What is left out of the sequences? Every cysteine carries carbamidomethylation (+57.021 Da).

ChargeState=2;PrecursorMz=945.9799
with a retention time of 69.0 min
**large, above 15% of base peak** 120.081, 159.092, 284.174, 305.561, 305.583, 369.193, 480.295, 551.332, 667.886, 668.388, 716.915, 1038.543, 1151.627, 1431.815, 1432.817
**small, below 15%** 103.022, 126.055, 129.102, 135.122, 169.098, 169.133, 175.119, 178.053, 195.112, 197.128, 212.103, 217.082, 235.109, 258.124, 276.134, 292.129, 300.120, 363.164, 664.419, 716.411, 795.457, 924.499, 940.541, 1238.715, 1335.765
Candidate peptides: {"AGFSETFLNEMIAPVMK(+6)": "99%"}
Error: +4.7 ppm; Matched intensity: 38%; Bonds covered: 10 of 16; From protein: Prenylcysteine oxidase 1 (Pcyox1, Q9CQF9); Location: 206-222; Organism: Mus musculus; Neutral mass: 1889.945 Da
Matched peaks:
284.174 → y2
480.295 → y4
551.332 → y5
664.419 → y6
795.457 → y7
924.499 → y8
1038.543 → y9
1151.627 → y10
276.134 → b3
363.164 → b4
135.122 → y1-H2O
258.124 → b3-H2O
292.129 → int. GFS
120.081 → imm(F)

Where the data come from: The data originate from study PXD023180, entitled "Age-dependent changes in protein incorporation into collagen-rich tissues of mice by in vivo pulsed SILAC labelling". The analysed material came from Mus musculus. Sample details: treatment: pulsed SILAC heavy lysine diet. Enzyme: trypsin. Fragmentation type: HCD.